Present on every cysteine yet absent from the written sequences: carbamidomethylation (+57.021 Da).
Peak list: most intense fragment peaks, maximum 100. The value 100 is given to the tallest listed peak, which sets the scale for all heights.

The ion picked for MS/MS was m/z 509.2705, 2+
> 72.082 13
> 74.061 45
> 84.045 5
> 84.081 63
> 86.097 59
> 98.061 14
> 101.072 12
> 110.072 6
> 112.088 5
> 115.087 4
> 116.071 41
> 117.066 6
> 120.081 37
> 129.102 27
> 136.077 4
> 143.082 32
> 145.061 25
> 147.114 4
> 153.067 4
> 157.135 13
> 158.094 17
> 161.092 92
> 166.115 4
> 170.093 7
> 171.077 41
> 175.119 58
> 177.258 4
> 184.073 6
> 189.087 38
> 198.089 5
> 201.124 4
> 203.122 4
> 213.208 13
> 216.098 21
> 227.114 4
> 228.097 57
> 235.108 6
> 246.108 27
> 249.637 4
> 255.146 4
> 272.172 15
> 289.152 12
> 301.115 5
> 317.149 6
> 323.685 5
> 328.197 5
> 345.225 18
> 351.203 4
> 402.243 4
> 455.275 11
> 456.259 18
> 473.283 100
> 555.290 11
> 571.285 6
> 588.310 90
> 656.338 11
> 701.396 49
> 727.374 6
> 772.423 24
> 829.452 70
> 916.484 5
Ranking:
- TSGALDQGLR - confident
Molecular formula: C41H72N14O16 | Monoisotopic mass: 1016.5251 Da | Share of listed intensity explained: 70% | Cleavages seen: 8 of 9 | Source protein: Integral membrane protein (HYPDE_39623, N0B987) | Residues: 43-52 | Observed mass: 1016.526 Da
Matched peaks: 74.06 = a1 | 84.05 = immonium Q-NH3 | 86.10 = immonium L/I | 101.07 = immonium Q | 112.09 = immonium R-NH3 | 117.07 = SG-CO internal | 145.06 = SG internal | 158.09 = y1-NH3 | 161.09 = a2 | 171.08 = b2-H2O | 175.12 = y1 | 189.09 = b2 | 198.09 = SGA-H2O internal | 216.10 = SGA internal | 228.10 = b3-H2O | 246.11 = b3 | 289.15 = a4 | 301.12 = DQG internal | 317.15 = b4 | 328.20 = y3-NH3 | 345.23 = y3 | 351.20 = y6++ | 455.28 = y4-H2O | 456.26 = y4-NH3 | 473.28 = y4 | 571.29 = y5-NH3 | 588.31 = y5 | 701.40 = y6 | 829.45 = y8 | 916.48 = y9

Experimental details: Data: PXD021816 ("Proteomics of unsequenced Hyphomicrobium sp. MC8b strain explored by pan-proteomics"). Organism of origin: Hyphomicrobium sp. MC8b. Sample details: strain: MC8b; material: cells; medium: mineral minimal medium; time: exponential phase; genome: PRJEB40967. The digesting enzyme was trypsin. Acquisition instrument: Q Exactive HF.